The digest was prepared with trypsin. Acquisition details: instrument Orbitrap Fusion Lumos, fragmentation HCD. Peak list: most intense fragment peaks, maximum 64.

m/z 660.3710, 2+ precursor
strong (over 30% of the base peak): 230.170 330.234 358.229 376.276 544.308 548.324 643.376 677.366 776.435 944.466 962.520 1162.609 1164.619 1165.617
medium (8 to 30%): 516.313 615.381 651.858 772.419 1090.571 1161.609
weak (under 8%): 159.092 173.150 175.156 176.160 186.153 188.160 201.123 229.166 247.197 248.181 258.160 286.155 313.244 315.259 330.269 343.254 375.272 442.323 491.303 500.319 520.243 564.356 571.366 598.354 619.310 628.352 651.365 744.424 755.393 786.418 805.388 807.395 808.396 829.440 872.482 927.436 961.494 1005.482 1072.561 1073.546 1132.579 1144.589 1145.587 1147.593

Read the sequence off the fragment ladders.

The precursor appears at m/z 660.3710 with charge 2+; its neutral mass is 1318.727 Da.

y-ion series, C-terminus onward, starting at 19.018 (water plus a proton):
y1 376.276: +357.258 = K(+229.16)
y2 491.303: +115.027 = D
y3 548.324: +57.021 = G
y4 677.366: +129.042 = E
y5 776.435: +99.069 = V
y6 962.520: +186.085 = W
Last y ion to whole peptide (MH+): 357.21 = Q with the terminal +229.16

Take a proton (1.007) as the start and read the b series from the N-terminus:
b1 358.229: +357.222 = Q with the terminal +229.16
b2 544.308: +186.079 = W
b3 643.376: +99.068 = V
b4 772.419: +129.043 = E
b5 829.440: +57.021 = G
b6 944.466: +115.026 = D
MH+ - H2O - last b ion: 357.26 = K(+229.16)

The spectrum matches (tmt)-QWVEGDK(tmt), whose calculated mass is 1318.729 Da.

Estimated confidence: very strong
Fragment annotation: y1 (376.276), y2 (491.303), y3 (548.324), y4 (677.366), y5 (776.435), y6 (962.520), b1 (358.229), b2 (544.308), b3 (643.376), b4 (772.419), b5 (829.440), b6 (944.466), b4-17 (755.393), b6-17 (927.436), a1 (330.234), a2 (516.313), a3 (615.381), a4 (744.424), parent-18^2 (651.365), parent-17^2 (651.858), int(WV-28) (258.160), int(WV) (286.155), immonium W (159.092), whole tag (230.170)